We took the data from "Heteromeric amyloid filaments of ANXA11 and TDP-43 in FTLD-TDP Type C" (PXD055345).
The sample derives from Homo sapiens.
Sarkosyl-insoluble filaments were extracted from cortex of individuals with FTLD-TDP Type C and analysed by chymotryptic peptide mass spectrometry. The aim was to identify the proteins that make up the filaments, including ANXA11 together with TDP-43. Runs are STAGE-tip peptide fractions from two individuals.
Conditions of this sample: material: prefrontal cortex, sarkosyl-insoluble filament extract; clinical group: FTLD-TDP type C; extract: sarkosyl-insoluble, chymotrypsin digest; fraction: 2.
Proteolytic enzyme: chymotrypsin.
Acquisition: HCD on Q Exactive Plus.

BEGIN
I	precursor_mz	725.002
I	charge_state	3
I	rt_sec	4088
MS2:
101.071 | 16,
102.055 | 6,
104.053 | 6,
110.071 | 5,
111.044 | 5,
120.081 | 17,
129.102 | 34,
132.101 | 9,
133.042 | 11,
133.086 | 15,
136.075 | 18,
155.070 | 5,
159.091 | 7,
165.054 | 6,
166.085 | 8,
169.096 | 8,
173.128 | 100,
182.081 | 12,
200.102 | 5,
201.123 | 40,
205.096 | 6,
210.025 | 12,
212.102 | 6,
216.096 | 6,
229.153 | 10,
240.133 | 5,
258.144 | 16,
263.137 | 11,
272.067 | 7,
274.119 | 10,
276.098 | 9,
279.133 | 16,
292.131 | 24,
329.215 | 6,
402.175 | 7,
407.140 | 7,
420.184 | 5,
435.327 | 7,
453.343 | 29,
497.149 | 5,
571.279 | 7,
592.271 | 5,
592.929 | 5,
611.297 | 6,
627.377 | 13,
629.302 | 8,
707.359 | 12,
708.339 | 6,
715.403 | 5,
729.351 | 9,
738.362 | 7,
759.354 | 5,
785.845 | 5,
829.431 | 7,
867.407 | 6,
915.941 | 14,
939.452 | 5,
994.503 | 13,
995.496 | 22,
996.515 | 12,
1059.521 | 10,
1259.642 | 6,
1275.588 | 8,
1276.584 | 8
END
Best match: TVGVTTRTVNTESEM(ox)MQC(cam)L
Estimated confidence: uncertain, 45%
Could also be: TVGVTTRTVNTESEMM(ox)QC(cam)L [uncertain, 40%]
Protein match: Kinesin-like protein KIF21A (KIF21A, Q7Z4S6)
Location: 187-205
Observed mass: 2171.984 Da
Identified fragments (best match): 101.071: imm Q | 102.055: imm E | 104.053: imm M | 132.101: y1 | 133.042: imm C(cam) | 173.128: a2 | 201.123: b2 | 240.133: b3-H2O | 258.144: b3 | 274.119: y2-H2O | 292.131: y2 | 402.175: y3-H2O | 407.140: int M(ox)MQ | 420.184: y3 | 715.403: b7 | 729.351: b14-H2O 2+ | 738.362: b14 2+ | 1259.642: b12